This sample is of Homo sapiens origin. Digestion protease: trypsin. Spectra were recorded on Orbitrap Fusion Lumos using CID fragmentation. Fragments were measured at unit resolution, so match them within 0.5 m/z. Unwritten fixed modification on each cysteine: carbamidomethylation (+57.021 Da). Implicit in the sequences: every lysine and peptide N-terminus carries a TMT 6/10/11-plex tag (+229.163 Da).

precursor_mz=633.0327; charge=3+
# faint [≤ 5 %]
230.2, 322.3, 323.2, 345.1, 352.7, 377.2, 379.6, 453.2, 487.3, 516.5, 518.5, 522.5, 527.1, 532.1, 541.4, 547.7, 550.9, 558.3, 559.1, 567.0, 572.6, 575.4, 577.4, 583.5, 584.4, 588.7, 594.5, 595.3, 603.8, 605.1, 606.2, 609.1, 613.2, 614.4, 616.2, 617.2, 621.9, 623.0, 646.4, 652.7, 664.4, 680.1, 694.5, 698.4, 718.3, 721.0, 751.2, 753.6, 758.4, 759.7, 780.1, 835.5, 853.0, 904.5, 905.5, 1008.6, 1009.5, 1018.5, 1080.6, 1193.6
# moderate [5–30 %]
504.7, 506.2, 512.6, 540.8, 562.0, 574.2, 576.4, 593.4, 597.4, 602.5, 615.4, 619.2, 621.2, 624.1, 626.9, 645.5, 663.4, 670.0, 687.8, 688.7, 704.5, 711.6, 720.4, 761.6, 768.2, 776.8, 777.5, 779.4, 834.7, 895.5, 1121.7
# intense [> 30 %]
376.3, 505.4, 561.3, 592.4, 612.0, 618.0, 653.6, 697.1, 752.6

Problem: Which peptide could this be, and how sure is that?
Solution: FNPSGYLLLASEK
Est. probability: 99%
Also possible: none

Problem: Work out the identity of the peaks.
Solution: 376.3: y1, 487.3: y2-H2O, 504.7: b7^2, 505.4: y2, 506.2: y2 isotope, 561.3: b8^2, 583.5: y8^2, 592.4: y3, 593.4: y3 isotope, 612.0: y9^2, 618.0: b9^2, 645.5: y4-H2O, 653.6: b10^2, 663.4: y4, 664.4: y4 isotope, 697.1: b11^2, 752.6: b12-H2O^2, 761.6: b12^2, 895.5: b6, 1008.6: b7, 1009.5: b7 isotope, 1121.7: b8

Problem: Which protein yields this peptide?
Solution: FAD-dependent oxidoreductase domain-containing protein 1 (FOXRED1, Q96CU9), residues 154 to 166.